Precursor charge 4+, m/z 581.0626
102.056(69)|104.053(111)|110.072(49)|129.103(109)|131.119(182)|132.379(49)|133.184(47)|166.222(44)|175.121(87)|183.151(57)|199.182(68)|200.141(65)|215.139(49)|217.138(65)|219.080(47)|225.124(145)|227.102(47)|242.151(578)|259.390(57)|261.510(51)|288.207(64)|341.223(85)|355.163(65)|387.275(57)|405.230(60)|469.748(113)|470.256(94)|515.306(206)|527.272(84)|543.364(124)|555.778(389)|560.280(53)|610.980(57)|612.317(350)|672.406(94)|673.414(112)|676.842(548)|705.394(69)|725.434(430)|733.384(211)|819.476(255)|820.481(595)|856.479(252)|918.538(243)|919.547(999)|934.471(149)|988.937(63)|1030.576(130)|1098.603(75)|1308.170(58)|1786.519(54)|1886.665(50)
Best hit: RIAVLGDMLELGDEAQAAHRR (very likely)
Modified residues: none | Calculated monoisotopic mass: 2320.2070 Da | Cleavages seen: 9 of 20 | Source protein: UDP-N-acetylmuramoyl-tripeptide--D-alanyl-D-alanine ligase (murF, A0A1M6CD42) | Position in protein: 359-379 | Residues whose order the peaks leave open: R1-D7, A15-R20
Interpreted peaks:
102.056 Imm-E
104.053 Imm-M
110.072 Imm-H
175.121 y1
405.230 y7^2
469.748 y8^2
527.272 y9^2
555.778 y10^2
612.317 y11^2
676.842 y12^2
725.434 b7
733.384 y13^2
856.479 b8
1098.603 b10
Likely interfering peptide: IQVFEGVVIR [z=2] - b2 242.151, y2 288.207, b3 341.223, y3 387.275, y5 543.364, y6 672.406, y7 819.476

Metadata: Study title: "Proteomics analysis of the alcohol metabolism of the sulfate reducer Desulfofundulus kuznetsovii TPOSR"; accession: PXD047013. The origin of the sample is Desulfofundulus sp. TPOSR. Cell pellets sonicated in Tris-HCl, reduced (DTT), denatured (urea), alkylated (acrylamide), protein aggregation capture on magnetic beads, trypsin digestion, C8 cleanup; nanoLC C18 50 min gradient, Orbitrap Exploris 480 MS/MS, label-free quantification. Sample details: strain: TPOSR (DSM 110707); genome: GCF_011393055.1; material: cells; treatment: lactate (20 mM) as electron donor; time: mid-exponential phase. Enzymatic digestion was performed using trypsin. The measurements used Orbitrap Exploris 480 as the mass spectrometer and HCD for fragmentation.